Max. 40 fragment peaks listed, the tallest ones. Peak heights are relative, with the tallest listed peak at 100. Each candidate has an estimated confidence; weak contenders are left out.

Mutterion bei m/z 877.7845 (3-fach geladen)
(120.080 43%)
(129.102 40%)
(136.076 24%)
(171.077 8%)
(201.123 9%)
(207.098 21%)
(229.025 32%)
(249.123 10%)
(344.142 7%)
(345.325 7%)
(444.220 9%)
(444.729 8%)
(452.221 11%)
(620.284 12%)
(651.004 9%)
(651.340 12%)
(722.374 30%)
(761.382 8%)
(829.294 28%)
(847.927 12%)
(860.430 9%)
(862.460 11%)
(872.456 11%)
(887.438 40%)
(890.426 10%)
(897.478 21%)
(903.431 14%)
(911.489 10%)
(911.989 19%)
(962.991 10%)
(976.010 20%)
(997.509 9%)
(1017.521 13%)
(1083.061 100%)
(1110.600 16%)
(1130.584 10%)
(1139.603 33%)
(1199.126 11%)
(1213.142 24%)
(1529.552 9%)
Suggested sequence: KIHAREIFDSRGNPTVEVDLFTS
Confidence: probable, 90%
Theoretical neutral mass: 2630.3453 Da
Intensity explained: 40%
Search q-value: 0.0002
From protein: Alpha-enolase (ENO1, P06733)
Position in protein: 5-27
Species: Homo sapiens
Observed mass: 2630.332 Da
Stretches of unproven order: K1-D9, S10-V16, V18-D19, T22-S23
Explained peaks:
(120.080 43%) <imm(F)>
(129.102 40%) <n/a>
(136.076 24%) <n/a>
(171.077 8%) <n/a>
(201.123 9%) <n/a>
(207.098 21%) <y2+>
(229.025 32%) <n/a>
(249.123 10%) <n/a>
(344.142 7%) <n/a>
(345.325 7%) <n/a>
(444.220 9%) <n/a>
(444.729 8%) <n/a>
(452.221 11%) <n/a>
(620.284 12%) <n/a>
(651.004 9%) <n/a>
(651.340 12%) <n/a>
(722.374 30%) <n/a>
(761.382 8%) <y14++>
(829.294 28%) <n/a>
(847.927 12%) <n/a>
(860.430 9%) <n/a>
(862.460 11%) <n/a>
(872.456 11%) <n/a>
(887.438 40%) <n/a>
(890.426 10%) <n/a>
(897.478 21%) <n/a>
(903.431 14%) <n/a>
(911.489 10%) <b16++>
(911.989 19%) <b16++ isotope>
(962.991 10%) <n/a>
(976.010 20%) <b17++>
(997.509 9%) <n/a>
(1017.521 13%) <n/a>
(1083.061 100%) <b19++>
(1110.600 16%) <b9+>
(1130.584 10%) <n/a>
(1139.603 33%) <b20++>
(1199.126 11%) <n/a>
(1213.142 24%) <b21++>
(1529.552 9%) <n/a>

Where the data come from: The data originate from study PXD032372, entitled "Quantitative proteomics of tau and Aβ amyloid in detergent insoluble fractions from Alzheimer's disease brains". This one is from Homo sapiens. Sample details: material: frontal cortex; clinical group: Alzheimer's disease. The protease used was Lys-N. Measured on Orbitrap Eclipse (HCD).